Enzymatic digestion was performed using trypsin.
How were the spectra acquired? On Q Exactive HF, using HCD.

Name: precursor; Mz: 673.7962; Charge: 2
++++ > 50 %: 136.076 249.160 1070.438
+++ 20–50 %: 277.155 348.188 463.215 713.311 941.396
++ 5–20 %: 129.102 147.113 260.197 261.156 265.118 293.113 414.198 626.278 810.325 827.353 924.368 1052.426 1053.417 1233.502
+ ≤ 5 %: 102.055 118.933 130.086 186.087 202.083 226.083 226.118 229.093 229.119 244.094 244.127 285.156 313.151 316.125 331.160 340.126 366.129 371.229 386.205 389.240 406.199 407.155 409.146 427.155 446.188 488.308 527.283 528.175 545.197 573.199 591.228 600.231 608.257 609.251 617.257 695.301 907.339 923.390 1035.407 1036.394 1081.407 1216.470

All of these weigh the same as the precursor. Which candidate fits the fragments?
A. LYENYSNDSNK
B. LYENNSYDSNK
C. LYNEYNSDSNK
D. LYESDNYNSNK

Candidate B: LYENNSYDSNK. The counts of b and y ions that match are 11 for A, 13 for B, 9 for C and 11 for D.

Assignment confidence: 99%
Fragment ions: 147.11 -> y1; 261.16 -> y2; 348.19 -> y3; 463.22 -> y4; 626.28 -> y5; 713.31 -> y6; 827.35 -> y7; 941.40 -> y8; 1070.44 -> y9; 1233.50 -> y10; 617.26 -> y10^2; 277.16 -> b2; 406.20 -> b3; 129.10 -> y1-H2O; 130.09 -> y1-NH3; 244.13 -> y2-NH3; 331.16 -> y3-NH3; 446.19 -> y4-NH3; 609.25 -> y5-NH3; 695.30 -> y6-H2O; 810.33 -> y7-NH3; 923.39 -> y8-H2O; 924.37 -> y8-NH3; 1052.43 -> y9-H2O; 1053.42 -> y9-NH3; 1216.47 -> y10-NH3; 249.16 -> a2; 202.08 -> NS internal; 226.08 -> EN-H2O internal; 229.09 -> NN internal; 244.09 -> EN internal; 265.12 -> YE-CO internal; 293.11 -> YE internal; 316.13 -> NNS internal; 366.13 -> SYD internal; 407.16 -> YEN internal; 102.06 -> imm(E); 136.08 -> imm(Y)